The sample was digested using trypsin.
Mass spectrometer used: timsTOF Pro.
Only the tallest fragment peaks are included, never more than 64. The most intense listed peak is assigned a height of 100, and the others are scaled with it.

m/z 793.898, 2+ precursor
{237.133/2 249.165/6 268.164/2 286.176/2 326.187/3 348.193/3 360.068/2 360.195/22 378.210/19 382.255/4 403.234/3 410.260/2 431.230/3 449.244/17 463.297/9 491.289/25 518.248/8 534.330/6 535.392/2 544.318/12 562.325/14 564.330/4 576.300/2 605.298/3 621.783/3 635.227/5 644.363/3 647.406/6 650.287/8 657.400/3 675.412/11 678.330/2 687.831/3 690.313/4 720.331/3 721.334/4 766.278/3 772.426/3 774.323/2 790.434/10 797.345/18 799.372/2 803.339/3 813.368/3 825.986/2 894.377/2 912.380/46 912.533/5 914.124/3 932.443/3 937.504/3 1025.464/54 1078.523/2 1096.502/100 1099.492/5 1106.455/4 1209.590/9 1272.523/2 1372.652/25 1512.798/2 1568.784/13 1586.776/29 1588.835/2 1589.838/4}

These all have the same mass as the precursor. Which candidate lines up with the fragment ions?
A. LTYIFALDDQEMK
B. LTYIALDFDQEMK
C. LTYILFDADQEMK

B = LTYIALDFDQEMK. For the b and y ions, the match counts are 7 for A, 13 for B and 7 for C.

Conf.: almost certain, 99%
Fragment ions: {"int YIA": 348.19, "b3-H2O": 360.20, "int TYIA": 449.24, "b4": 491.29, "a5": 534.33, "b5-H2O": 544.32, "b5": 562.33, "y10 2+": 605.30, "y5": 650.29, "b6-H2O": 657.40, "b6": 675.41, "b7-H2O": 772.43, "b7": 790.43, "y6": 797.35, "y7-H2O": 894.38, "y7": 912.38, "b8": 937.50, "y8": 1025.46, "y9": 1096.50, "y10": 1209.59, "y11": 1372.65, "precursor": 1586.78}